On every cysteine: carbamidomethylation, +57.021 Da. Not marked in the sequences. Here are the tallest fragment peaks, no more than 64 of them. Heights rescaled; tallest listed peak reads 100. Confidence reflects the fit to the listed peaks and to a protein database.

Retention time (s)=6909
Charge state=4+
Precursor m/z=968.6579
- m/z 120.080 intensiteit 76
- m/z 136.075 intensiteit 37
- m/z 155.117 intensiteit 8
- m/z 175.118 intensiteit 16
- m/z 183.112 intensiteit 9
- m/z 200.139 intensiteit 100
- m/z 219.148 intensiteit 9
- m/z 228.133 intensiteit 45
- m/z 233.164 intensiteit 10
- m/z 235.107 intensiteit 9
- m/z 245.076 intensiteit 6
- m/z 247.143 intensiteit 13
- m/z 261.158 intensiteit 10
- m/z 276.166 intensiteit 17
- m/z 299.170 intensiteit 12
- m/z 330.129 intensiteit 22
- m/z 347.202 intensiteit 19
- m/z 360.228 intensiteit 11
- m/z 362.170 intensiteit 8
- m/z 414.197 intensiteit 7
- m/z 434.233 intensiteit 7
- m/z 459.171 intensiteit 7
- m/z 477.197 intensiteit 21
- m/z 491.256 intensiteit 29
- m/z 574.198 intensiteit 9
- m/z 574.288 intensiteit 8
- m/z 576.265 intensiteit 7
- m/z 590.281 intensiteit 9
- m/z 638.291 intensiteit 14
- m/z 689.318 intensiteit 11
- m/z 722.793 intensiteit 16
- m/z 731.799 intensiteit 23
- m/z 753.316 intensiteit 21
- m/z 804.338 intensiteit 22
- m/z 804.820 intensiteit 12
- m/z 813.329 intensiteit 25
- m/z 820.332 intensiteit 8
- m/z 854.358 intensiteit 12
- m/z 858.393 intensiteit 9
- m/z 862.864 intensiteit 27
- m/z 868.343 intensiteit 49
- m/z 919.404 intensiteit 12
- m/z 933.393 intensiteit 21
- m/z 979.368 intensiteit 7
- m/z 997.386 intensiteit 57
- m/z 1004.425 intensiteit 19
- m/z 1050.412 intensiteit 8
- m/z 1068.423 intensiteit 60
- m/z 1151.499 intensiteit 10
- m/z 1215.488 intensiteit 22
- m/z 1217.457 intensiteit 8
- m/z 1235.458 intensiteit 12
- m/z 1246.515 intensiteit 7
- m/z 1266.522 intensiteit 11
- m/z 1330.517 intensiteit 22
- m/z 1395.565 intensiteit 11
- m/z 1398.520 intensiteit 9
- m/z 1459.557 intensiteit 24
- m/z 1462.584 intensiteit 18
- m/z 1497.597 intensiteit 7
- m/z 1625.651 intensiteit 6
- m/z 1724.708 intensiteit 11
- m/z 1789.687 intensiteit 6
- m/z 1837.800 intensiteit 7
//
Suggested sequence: NIADSKNDN(+0.98)GTDSEYVIFVDDVEDFAEDDM(+15.99)GSATR
Posterior probability: 0.90
PTMs: deamidation on N9 and oxidation on M30
Calculated monoisotopic mass: 3870.6174 Da
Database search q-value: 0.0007
Protein match: PEFG-CTERM sorting domain-containing protein (NVIE_013530, A0A060HPV9)
Neutral mass: 3870.602 Da
Annotation:
a2 200.139
imm. F 120.080
y10 1068.423
y9 997.386
y8 868.343
b2 228.133
imm. Y 136.075
y5 491.256
b16^2+ 862.864
b15^2+ 813.329
y13 1459.557
b14^2+ 731.799
y11 1215.488
y12 1330.517
internal VDD 330.129
y9-CH4SO 933.393
internal FVDD 477.197
y7 753.316
y3 347.202
y10-CH4SO 1004.425
b14 1462.584
y2 276.166
y1 175.118
b14-H2O^2+ 722.793
y6 638.291
internal FV 247.143
b3 299.170
b17^2+ 919.404
b15-NH3^2+ 804.820
b16-NH3^2+ 854.358
b16 1724.708
y12-CH4SO 1266.522
y13-CH4SO 1395.565
y7-CH4SO 689.318
internal VIF 360.228
internal IF 261.158
internal IF-CO 233.164
y11-CH4SO 1151.499
b8 858.393
internal FV-CO 219.148
internal FVD 362.170
y10-H2O 1050.412
y6-CH4SO 574.288
y4 434.233
y9-H2O 979.368
b17 1837.800
b12 1246.515
b4 414.197
internal DDVE 459.171
internal ED 245.076
b15 1625.651

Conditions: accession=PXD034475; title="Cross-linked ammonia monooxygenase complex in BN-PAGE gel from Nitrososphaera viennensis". Taxonomy: Nitrososphaera viennensis EN76. Recorded for this sample: strain: EN76; material: membrane protein complex (ammonia monooxygenase band); treatment: DSSO cross-linking; medium: freshwater medium with ammonium chloride and pyruvate, continuous culture; extract: DDM membrane extract, BN-PAGE band 7. Protease used: trypsin. Instrument and fragmentation method: Q Exactive HF, HCD.